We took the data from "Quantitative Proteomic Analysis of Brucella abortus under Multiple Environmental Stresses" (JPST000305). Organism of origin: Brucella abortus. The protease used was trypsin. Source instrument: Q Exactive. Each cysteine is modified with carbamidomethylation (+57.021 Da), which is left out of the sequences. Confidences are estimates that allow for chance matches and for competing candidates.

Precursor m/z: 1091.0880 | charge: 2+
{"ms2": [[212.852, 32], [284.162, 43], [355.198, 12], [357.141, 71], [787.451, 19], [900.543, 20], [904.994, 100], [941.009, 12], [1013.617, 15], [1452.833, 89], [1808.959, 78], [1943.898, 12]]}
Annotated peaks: 787.451 y7+, 900.543 y8+ +L, 1013.617 y9+ +I, 1452.833 y13+, 1808.959 y17+, 904.994 y17++, 284.162 b3-H2O+, 355.198 b4-H2O+, 357.141 internal PGSD
Suggested sequence: ISTAPGSDPDQVILVVDVVEK
P(correct): 90%
Alternatives: -
Modified residues: none
Chemical formula: C96H161N23O34
Monoisotopic mass: 2180.1576 Da
Mass error: +1.7 ppm
Intensity explained: 89%
Bond coverage: 5 of 20
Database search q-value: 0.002
Specificity: one end was not made by the enzyme
Stretches of unproven order: I1-A4, P5-D8, P9-V12, V15-K21